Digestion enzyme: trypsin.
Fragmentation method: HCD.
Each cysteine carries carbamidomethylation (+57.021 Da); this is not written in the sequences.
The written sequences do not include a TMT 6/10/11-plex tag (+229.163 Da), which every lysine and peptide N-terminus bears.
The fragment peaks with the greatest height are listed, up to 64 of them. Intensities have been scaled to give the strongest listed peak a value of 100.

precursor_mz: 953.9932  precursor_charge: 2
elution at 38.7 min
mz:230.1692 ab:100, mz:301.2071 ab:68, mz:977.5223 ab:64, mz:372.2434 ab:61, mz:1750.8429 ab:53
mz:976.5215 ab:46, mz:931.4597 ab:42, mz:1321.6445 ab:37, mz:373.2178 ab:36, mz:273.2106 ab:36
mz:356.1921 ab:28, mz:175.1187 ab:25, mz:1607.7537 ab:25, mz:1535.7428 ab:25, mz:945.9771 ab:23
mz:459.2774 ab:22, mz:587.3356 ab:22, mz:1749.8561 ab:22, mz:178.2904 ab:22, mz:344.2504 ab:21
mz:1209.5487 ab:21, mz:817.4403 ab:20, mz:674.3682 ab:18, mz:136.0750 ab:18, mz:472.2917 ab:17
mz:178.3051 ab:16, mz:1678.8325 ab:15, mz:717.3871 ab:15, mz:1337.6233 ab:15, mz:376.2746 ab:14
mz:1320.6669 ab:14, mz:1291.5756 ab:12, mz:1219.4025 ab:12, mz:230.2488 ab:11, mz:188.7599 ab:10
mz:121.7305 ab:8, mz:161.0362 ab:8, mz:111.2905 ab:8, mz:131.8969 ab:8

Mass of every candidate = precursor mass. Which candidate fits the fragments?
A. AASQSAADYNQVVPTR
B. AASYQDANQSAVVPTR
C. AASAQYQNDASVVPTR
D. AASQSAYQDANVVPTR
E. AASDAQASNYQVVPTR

A, peptide AASQSAADYNQVVPTR. Looking at matched b and y ions, we get 12 for A, 7 for B, 7 for C, 10 for D and 9 for E.

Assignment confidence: 99%
Interpreted peaks:
y1	175.1187
y3	373.2178
y4	472.2917
y8	976.5215
y12	1320.6669
y14	1535.7428
b1	301.2071
b2	372.2434
b3	459.2774
b4	587.3356
b5	674.3682
b8	931.4597
y3-NH3	356.1921
a1	273.2106
a2	344.2504
imm Y	136.0750
intact tag	230.1692